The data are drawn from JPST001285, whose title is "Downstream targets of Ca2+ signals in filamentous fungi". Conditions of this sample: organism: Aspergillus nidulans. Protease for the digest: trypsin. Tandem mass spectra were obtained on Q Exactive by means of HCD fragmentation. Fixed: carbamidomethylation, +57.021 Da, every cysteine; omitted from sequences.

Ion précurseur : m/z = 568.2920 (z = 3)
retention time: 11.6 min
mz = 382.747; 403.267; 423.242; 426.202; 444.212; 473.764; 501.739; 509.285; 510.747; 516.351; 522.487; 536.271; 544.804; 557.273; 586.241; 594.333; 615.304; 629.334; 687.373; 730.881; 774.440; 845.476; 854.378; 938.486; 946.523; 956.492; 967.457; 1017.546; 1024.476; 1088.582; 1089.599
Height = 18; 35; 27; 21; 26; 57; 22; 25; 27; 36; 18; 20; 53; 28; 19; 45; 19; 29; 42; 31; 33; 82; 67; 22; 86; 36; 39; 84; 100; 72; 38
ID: NQSGEVAATAEELKQK [high]
Chemical formula: C70H119N21O28 | Calculated monoisotopic mass: 1701.8533 Da | Precursor error: +0.5 ppm | Backbone bonds with an ion: 10 of 15 | Stretches of unproven order: N1-Q2, G4-E5, K14-K16
Annotated peaks:
ion	m/z
y3	403.27
y4	516.35
y6	774.44
y7	845.48
y7 2+	423.24
y8	946.52
y8 2+	473.76
y9	1017.55
y9 2+	509.29
y10	1088.58
y10 2+	544.80
y11 2+	594.33
y13 2+	687.37
y14 2+	730.88